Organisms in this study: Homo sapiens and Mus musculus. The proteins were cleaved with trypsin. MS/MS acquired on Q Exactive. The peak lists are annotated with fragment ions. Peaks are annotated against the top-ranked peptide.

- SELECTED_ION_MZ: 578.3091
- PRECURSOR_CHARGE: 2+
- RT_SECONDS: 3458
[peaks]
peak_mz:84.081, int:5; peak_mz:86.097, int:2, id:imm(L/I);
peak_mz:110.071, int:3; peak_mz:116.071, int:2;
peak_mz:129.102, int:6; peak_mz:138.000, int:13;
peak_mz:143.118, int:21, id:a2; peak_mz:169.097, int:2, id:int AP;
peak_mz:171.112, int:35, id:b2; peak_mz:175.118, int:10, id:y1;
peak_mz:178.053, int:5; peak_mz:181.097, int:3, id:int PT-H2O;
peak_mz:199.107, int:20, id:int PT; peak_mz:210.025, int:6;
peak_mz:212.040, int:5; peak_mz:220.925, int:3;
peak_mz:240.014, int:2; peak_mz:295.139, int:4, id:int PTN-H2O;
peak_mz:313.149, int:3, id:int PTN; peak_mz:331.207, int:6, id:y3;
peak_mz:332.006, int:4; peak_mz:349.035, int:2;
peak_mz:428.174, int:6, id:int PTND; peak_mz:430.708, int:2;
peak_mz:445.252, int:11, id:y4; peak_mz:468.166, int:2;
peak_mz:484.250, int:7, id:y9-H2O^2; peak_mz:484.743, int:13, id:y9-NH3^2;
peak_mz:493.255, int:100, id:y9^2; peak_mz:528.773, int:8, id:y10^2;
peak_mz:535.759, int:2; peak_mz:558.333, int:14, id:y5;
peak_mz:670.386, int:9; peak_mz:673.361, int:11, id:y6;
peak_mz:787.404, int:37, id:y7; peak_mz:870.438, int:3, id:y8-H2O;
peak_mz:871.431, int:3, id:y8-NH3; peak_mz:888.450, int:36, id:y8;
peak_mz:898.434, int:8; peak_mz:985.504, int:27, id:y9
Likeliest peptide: VAPTNDLNGVR
Probability: 99%
Mods: none; Monoisotopic mass: 1154.6044 Da; Error: -0.6 ppm; Explained intensity: 82%; Bond coverage: 9 of 10; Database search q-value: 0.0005; Measured neutral mass: 1154.604 Da; Cleavage: one end was not made by the enzyme; Order not shown by the fragments: G9-V10